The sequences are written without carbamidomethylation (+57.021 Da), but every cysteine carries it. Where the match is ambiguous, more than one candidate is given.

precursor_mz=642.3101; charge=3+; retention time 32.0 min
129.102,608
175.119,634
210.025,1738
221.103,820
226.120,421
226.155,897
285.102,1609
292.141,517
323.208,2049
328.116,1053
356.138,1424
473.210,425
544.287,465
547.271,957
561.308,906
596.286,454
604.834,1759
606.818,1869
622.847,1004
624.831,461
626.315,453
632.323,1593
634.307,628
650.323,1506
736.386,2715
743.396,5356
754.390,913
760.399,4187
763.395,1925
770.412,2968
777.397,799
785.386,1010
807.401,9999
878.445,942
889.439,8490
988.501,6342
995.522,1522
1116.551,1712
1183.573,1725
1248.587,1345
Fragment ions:
  129.10 y1-H2O
  221.10 b2-CH4SO
  285.10 b2
  292.14 b3-CH4SO
  323.21 int(PPK)
  328.12 int(PDD)
  356.14 b3
  547.27 y5-CH4SO
  743.40 y7-CH4SO
  785.39 y14^2
  807.40 y7
  889.44 y16^2
Leading candidate: M[Oxidation]HAPPKPDDIPVM[Oxidation]ETSK (0.90)
Modifications: oxidation on M1 and oxidation on M13
Elemental formula: C82H133N21O28S2
Precursor error: +0.7 ppm
Explained intensity: 44%
Bond coverage: 4 of 16
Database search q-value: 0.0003
Order not shown by the fragments: P4-I10, P11-K17

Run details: The origin of the sample is Chlamydomonas reinhardtii. Conditions of this sample: material: isolated lipid droplets; treatment: nitrogen starvation; genotype: wild type. The peptides come from proteins digested with trypsin. The peptides were measured on Q Exactive HF.